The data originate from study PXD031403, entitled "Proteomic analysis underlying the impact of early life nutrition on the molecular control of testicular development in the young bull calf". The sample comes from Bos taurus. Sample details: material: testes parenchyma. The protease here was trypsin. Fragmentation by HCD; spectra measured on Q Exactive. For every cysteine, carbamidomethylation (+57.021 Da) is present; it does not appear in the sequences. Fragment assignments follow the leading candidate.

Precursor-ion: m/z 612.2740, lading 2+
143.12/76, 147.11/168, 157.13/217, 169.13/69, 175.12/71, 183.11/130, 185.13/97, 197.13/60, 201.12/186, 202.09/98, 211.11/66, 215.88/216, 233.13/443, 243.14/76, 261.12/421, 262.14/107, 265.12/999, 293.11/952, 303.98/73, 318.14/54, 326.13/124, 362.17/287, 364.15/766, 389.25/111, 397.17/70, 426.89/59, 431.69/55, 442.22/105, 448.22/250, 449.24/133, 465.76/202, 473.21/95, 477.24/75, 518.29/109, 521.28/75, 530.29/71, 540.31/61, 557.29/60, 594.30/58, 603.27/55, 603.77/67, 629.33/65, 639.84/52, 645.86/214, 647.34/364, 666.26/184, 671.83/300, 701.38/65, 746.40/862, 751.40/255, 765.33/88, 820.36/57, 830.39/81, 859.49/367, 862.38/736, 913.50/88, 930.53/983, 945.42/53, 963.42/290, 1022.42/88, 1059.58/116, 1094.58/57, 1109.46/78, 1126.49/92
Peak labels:
* 147.11 = y1 +K
* 262.14 = y2 +D
* 666.26 = y6
* 765.33 = y7 +V
* 862.38 = y8 +P
* 431.69 = y8^2
* 963.42 = y9 +T
* 1126.49 = y10 +Y
* 261.12 = b2 +PY
* 362.17 = b3 +T
* 945.42 = y9-H2O
* 473.21 = y9-H2O^2
* 1109.46 = y10-NH3
* 233.13 = a2
* 603.27 = precursor-H2O^2
* 603.77 = precursor-H2O^2 M+1
Top hit: PYTPVSSDDDK
Reliability: 0.99
Mods: none
Chemical formula: C52H78N12O22
Theoretical neutral mass: 1222.5354 Da
Error: -1.6 ppm
Share of listed intensity explained: 25%
Bonds covered: 7 of 10
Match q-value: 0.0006
Protein: NADH-cytochrome b5 reductase 3 (CYB5R3, P07514)
Species: Bos taurus
Order taken from the database: S6-D9